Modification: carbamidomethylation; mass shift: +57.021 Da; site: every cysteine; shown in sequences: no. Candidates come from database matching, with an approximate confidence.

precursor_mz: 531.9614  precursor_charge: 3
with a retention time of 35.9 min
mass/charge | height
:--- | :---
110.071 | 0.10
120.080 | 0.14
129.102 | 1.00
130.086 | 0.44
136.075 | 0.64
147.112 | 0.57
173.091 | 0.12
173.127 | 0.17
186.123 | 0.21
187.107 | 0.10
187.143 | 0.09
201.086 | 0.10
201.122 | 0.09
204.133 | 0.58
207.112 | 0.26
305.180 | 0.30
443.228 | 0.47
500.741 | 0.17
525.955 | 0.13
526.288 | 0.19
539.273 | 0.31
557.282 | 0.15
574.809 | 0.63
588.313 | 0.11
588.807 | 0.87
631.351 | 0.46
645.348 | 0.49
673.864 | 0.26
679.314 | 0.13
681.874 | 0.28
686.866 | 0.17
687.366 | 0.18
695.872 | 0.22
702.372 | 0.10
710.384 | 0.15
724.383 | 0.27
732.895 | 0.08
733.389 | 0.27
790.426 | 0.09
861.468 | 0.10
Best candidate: RITNRYESGVLTGK
Confidence in the match: 70%
Other contenders: RLTNRYESGVLTGK - 30%
Observed mass: 1592.862 Da
Assigned peaks, taking the likeliest candidate:
m/z 129.102: y1-H2O+
m/z 130.086: y1-NH3+
m/z 136.075: imm(Y)
m/z 147.112: y1+
m/z 186.123: b3++
m/z 187.107: y2-NH3+
m/z 201.122: y4-NH3++
m/z 204.133: y2+
m/z 305.180: y3+
m/z 525.955: p-H2O+++
m/z 526.288: p-NH3+++
m/z 539.273: b9++
m/z 588.807: b10++
m/z 645.348: b11++
m/z 686.866: b12-H2O++
m/z 687.366: b12-H2O++ M+1
m/z 695.872: b12++
m/z 710.384: y13-H2O++
m/z 724.383: b13++
m/z 790.426: y8+

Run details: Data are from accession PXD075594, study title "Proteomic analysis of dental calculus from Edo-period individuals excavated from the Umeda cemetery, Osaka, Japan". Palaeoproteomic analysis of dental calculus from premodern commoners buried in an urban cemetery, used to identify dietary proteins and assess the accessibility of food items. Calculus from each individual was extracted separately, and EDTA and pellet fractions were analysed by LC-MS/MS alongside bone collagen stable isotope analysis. Sample details: organism: Homo sapiens; material: dental calculus (archaeological). Digest: trypsin. Fragmentation was carried out by HCD, with Q Exactive Plus as the instrument.